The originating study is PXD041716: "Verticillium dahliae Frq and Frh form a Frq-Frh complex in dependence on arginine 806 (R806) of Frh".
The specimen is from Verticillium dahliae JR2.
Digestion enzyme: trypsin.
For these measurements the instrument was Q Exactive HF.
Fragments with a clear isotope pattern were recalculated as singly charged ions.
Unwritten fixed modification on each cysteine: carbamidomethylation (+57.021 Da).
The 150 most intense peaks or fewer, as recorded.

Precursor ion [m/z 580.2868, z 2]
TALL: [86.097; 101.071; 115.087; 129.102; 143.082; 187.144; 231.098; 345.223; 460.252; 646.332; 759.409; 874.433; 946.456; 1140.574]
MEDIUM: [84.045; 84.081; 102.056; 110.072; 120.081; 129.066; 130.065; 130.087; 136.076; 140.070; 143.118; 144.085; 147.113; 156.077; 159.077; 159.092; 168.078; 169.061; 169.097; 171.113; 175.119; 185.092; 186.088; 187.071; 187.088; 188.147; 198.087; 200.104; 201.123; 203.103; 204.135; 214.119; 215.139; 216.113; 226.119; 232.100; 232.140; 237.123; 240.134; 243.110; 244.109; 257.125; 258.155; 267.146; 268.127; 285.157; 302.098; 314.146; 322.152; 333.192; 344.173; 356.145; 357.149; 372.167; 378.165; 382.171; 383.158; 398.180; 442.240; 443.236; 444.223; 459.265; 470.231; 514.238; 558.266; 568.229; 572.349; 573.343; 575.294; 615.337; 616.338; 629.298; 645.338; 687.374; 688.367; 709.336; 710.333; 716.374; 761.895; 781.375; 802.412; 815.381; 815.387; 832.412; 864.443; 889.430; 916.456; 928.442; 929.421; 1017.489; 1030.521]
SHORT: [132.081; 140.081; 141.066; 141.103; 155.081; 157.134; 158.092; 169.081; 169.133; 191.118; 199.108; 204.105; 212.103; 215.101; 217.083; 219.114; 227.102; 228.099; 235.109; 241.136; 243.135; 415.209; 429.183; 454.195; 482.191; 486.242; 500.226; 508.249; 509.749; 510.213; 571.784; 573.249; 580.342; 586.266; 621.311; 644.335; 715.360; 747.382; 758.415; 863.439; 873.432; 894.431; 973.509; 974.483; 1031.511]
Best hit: AAAGGWANQWK (99%)
Modified residues: none
Elemental formula: C53H74N16O14
Calculated mass: 1158.5570 Da
Explained intensity: 40%
Backbone bonds with an ion: 8 of 10
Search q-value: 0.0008
Order not fixed by the main ion series: N8-Q9
Ions assigned:
m/z 84.05: imm(Q-NH3)
m/z 84.08: imm(K-NH3)
m/z 101.07: imm(Q)
m/z 115.09: a2
m/z 129.10: y1-H2O
m/z 130.09: y1-NH3
m/z 143.08: b2
m/z 144.09: b2 isotope
m/z 147.11: y1
m/z 159.09: imm(W)
m/z 186.09: internal AGG
m/z 187.09: internal AGG isotope
m/z 200.10: internal AAG
m/z 214.12: b3
m/z 257.13: internal AAGG
m/z 314.15: internal ANQ
m/z 333.19: y2
m/z 372.17: internal WAN
m/z 444.22: y3-NH3
m/z 500.23: internal WANQ
m/z 514.24: b6
m/z 558.27: y4-NH3
m/z 575.29: y4
m/z 646.33: y5
m/z 815.38: y6-NH3
m/z 832.41: y6
m/z 889.43: y7
m/z 929.42: y8-NH3
m/z 946.46: y8
m/z 1017.49: y9